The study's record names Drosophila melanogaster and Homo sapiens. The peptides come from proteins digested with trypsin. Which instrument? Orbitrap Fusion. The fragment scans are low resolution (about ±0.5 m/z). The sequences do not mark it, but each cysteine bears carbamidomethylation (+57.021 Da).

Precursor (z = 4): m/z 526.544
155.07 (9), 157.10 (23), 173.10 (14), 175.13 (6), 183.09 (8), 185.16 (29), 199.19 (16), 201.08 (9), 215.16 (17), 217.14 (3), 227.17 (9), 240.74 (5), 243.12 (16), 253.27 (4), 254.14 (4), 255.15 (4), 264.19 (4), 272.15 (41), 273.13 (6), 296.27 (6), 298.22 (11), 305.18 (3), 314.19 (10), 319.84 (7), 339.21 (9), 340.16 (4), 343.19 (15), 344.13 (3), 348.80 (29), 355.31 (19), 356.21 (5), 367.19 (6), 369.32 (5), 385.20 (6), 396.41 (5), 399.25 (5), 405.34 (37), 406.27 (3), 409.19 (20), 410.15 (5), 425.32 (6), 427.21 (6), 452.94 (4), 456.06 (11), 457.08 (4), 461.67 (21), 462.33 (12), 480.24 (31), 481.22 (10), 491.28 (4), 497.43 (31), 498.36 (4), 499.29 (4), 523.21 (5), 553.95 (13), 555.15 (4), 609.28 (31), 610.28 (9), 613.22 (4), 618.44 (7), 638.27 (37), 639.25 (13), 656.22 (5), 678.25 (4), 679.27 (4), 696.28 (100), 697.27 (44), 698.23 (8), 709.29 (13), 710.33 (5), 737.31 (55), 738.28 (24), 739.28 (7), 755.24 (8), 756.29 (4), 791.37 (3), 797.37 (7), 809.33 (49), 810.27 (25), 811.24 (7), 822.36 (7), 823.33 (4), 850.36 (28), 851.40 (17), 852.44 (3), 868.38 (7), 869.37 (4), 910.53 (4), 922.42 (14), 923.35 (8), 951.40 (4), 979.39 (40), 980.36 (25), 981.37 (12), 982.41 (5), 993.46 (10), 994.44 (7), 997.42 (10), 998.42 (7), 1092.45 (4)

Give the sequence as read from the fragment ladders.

The precursor sits at m/z 526.544 with charge 4+, so the neutral mass is 2102.147 Da.

y series from the C-terminal end, starting value H2O + H+ (19.018):
y1 175.13: +156.11 = R
y2 272.15: +97.02 = P
y3 409.19: +137.04 = H
y4 480.24: +71.05 = A
y5 609.28: +129.04 = E
y6 696.28: +87.00 = S
y7 809.33: +113.05 = L/I
y8 922.42: +113.09 = L/I
y9 993.46: +71.04 = A
Remaining mass between the last y ion and MH+: 1109.69 = unidentified residues

Stepping through the b ions from the N-terminus, beginning from a proton (1.007):
b2 201.08: +200.07 = tentatively A + E, or L/I + S, or T + V, order unknown
b4 385.20: +184.12 = tentatively A + L/I, or P + S, order unknown
b6 656.22: +271.02 = tentatively D + R, order unknown
b7 755.24: +99.02 = V
b8 868.38: +113.14 = L/I
b9 997.42: +129.04 = E

From b 997.42, y 993.46 and the neutral mass: 113.28 = L/I

The steps fix {200.07}{184.12}{271.02}VLELALLSEAHPR, where a mass stands for residues that they leave open. Each L may be isoleucine.

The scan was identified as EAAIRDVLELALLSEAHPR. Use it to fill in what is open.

EA weighs 200.080, for the gap of 200.07.
AI weighs 184.121, for the gap of 184.12.
RD weighs 271.128, for the gap of 271.02.
Peptide mass: 2102.148 Da (calculated).

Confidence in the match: 0.99
Interpreted peaks:
ion	m/z
y1-H2O	157.10
a2	173.10
y1	175.13
b2-H2O	183.09
b2	201.08
y2	272.15
y6^2+	348.80
b4-H2O	367.19
b4	385.20
y7^2+	405.34
y3	409.19
y3 iso1	410.15
y4	480.24
y4 iso1	481.22
y9^2+	497.43
y10^2+	553.95
y5	609.28
y5 iso1	610.28
y11^2+	618.44
b6-H2O	638.27
b6	656.22
y6-NH3	679.27
y6	696.28
y6 iso1	697.27
b7-H2O	737.31
b7-H2O iso1	738.28
b7	755.24
b7 iso1	756.29
y7-H2O	791.37
y7	809.33
y7 iso1	810.27
b8-H2O	850.36
b8	868.38
b8 iso1	869.37
y8	922.42
y8 iso1	923.35
y9	993.46
y9 iso1	994.44
b9	997.42
b9 iso1	998.42